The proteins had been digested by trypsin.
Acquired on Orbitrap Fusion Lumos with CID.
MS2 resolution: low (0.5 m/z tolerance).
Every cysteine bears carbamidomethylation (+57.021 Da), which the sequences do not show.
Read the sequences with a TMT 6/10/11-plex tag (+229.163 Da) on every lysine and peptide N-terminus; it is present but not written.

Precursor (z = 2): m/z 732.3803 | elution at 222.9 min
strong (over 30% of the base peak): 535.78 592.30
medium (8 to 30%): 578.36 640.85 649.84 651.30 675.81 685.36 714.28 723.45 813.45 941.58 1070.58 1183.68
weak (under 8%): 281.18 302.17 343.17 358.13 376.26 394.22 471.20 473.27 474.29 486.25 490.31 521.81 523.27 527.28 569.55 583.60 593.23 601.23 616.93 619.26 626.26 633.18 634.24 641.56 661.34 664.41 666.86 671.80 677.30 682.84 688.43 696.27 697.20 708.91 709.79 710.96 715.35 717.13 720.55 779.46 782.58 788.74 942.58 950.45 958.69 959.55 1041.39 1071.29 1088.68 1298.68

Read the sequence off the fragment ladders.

With a charge of 2+, the precursor at m/z 732.3803 amounts to 1462.746 Da as a neutral molecule.

y-ion ladder, read starting at the C-terminus, from H2O plus a proton (19.018):
y2 281.18: +262.16 = perhaps D + F, or D + M(+15.99), or M + M, or V + Y (order unknown)
y3 394.22: +113.04 = L/I
y4 523.27: +129.05 = E
y5 651.30: +128.03 = Q
y6 779.46: +128.16 = Q
The gap from the last y ion to the whole peptide (MH+) is 684.29, which corresponds to a stretch that the mass alone does not identify

The b-ion series, read from the N-terminus, with a start of 1.007 (one proton):
b1 343.17: +342.16 = L/I with the terminal +229.16
b? 685.36: +342.19 = perhaps R + W (order unknown)
b? 813.45: +128.09 = Q
b? 941.58: +128.13 = Q
b? 1070.58: +129.00 = E
b? 1183.68: +113.10 = L/I
b? 1298.68: +115.00 = D
The last b ion falls 147.06 short of MH+ minus water, which corresponds to F

From these steps alone: L[342.19 Da]QQELDF. Leu and Ile weigh the same, so both are written L.

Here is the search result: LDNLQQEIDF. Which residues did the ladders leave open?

342.19: DNL, 342.154 by calculation
Total: 1462.751 Da calculated, 1462.746 Da from the precursor.

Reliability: 0.99
Assigned peaks:
281.18 y2
394.22 y3
523.27 y4
651.30 y5
779.46 y6
343.17 b1
685.36 b4
813.45 b5
941.58 b6
1070.58 b7
1183.68 b8
1298.68 b9
376.26 y3-H2O
723.45 parent-H2O++
942.58 b6 13C